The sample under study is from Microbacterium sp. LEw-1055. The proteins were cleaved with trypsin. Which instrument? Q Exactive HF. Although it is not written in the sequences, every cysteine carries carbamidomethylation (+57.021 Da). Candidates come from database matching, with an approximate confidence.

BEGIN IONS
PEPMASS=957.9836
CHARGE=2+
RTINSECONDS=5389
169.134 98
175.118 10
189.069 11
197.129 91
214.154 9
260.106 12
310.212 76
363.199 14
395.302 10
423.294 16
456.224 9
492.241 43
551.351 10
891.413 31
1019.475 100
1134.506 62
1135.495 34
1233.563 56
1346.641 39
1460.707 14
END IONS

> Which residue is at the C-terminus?
Arginine (R)

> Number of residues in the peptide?
It has 19 residues.

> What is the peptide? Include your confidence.
MGAPVLLVDGAGNLDESTR
Confidence: firm, 99%

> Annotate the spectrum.
169.134 internal PV-CO, 175.118 y(1), 189.069 b(2), 197.129 internal PV, 260.106 b(3), 310.212 internal PVL, 363.199 y(3), 423.294 internal PVLL, 456.224 b(5), 492.241 y(4), 891.413 y(8), 1019.475 y(10), 1134.506 y(11), 1233.563 y(12), 1346.641 y(13)

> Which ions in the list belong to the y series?
y1, y3, y4, y8, y10, y11, y12 and y13.

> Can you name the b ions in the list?
b2, b3 and b5.

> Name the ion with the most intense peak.
m/z 1019.475 is labelled y(10), which refers to the last 10 residues (GAGNLDESTR), charge 1+.